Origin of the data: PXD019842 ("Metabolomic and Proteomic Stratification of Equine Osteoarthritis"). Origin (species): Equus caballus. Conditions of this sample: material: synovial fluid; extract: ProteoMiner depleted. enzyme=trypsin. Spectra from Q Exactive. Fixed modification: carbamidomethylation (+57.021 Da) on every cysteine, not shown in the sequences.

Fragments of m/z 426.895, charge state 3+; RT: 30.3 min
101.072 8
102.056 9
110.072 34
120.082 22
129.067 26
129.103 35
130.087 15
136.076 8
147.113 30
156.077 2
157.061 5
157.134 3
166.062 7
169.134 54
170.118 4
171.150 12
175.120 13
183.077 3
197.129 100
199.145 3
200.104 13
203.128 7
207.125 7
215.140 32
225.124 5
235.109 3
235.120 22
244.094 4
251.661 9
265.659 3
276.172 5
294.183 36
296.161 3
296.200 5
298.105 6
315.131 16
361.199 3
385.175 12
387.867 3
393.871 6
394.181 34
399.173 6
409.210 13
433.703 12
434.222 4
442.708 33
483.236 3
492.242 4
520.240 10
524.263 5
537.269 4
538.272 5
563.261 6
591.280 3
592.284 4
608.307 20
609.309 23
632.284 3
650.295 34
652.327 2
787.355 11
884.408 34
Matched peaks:
- 175.120: y(1) +R
- 434.222: y(3) +CV
- 563.261: y(4) +E
- 650.295: y(5) +S
- 787.355: y(6) +H
- 394.181: y(6)^2+
- 884.408: y(7) +P
- 442.708: y(7)^2+
- 492.242: y(8)^2+ +V
- 393.871: y(10)^3+ +PV
- 197.129: b(2) +VP
- 296.200: b(3) +V
- 632.284: y(5)-H2O
- 385.175: y(6)-H2O^2+
- 433.703: y(7)-H2O^2+
- 483.236: y(8)-H2O^2+
- 169.134: a(2)
- 171.150: int. VV-CO
- 199.145: int. VV
- 207.125: int. PH-CO
- 235.120: int. PH
- 102.056: Imm-E
- 110.072: Imm-H
Likeliest peptide: VPVVPHSECVR (0.99)
Mods: only the fixed ones; Chemical formula: C55H91N17O16S; Share of listed intensity explained: 53%; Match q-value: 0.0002; From protein: Vitamin K-dependent protein C (PROC, Q28380); Location: 88-98; Precursor neutral mass: 1277.663 Da; Order not shown by the fragments: C9-V10